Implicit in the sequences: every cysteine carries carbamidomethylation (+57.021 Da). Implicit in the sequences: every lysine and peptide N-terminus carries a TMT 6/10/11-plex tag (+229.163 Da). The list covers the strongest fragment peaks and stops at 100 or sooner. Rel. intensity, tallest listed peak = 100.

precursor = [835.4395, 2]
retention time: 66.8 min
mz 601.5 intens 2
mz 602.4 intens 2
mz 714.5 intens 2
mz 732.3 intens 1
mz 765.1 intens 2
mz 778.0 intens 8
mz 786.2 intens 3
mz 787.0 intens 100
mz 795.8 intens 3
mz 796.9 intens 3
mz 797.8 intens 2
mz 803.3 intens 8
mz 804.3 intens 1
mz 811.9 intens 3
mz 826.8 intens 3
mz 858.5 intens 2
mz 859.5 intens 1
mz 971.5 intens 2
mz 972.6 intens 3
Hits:
#1 TTHYGS(ph)LPQK, 0.60
#2 TT(ph)HYGSLPQK, 0.15
#3 T(ph)THYGSLPQK, 0.10
The doubt is over which residue is modified.
Precursor neutral mass: 1668.864 Da
Fragment annotation, assuming the first:
- 601.5: y3
- 858.5: b6-H3PO4
- 859.5: b6-H3PO4 isotope
- 971.5: b7-H3PO4

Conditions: Sample from Mus musculus. Enzymatic digestion was performed using trypsin. The peptide ions were fragmented by CID; the mass spectrometer was Orbitrap Fusion. Fragments were measured at unit resolution, so match them within 0.5 m/z.